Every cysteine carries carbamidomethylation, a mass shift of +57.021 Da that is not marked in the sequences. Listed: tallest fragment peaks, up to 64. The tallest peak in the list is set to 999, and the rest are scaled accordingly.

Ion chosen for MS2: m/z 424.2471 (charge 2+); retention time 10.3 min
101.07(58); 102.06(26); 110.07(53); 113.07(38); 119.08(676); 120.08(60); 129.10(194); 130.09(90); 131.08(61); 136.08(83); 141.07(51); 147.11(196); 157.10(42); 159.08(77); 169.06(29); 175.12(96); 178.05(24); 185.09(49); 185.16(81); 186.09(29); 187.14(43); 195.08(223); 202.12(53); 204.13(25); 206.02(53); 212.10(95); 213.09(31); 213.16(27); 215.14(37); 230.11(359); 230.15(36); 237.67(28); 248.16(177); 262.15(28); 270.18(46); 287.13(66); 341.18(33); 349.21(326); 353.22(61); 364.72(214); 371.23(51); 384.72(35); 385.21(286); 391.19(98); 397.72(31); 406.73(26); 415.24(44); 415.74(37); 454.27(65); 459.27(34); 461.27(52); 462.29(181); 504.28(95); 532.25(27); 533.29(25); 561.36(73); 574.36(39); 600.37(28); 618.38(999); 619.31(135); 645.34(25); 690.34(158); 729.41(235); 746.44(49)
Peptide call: TQGVITTK
ID confidence: 99%
Theoretical neutral mass: 846.4811 Da | Cleavages seen: 7 of 7 | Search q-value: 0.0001 | Stretches of unproven order: none
Annotation: 618.38 y6, 230.11 b2, 349.21 y3, 729.41 y7-NH3, 364.72 y7-H2O++, 147.11 y1, 129.10 y1-H2O, 462.29 y4, 248.16 y2, 212.10 b2-H2O, 130.09 y1-NH3, 185.16 int(VI-CO), 561.36 y5, 287.13 b3, 101.07 imm Q, 202.12 a2, 371.23 int(GVIT), 746.44 y7, 270.18 int(GVI), 415.24 prec-H2O++, 187.14 int(IT-CO), 157.10 int(GV), 415.74 prec-NH3++, 215.14 int(IT), 230.15 y2-H2O, 213.09 b2-NH3, 186.09 int(QG), 600.37 y6-H2O, 213.16 int(VI)

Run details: The protease used was trypsin. Which instrument and fragmentation? Orbitrap Exploris 480 and HCD.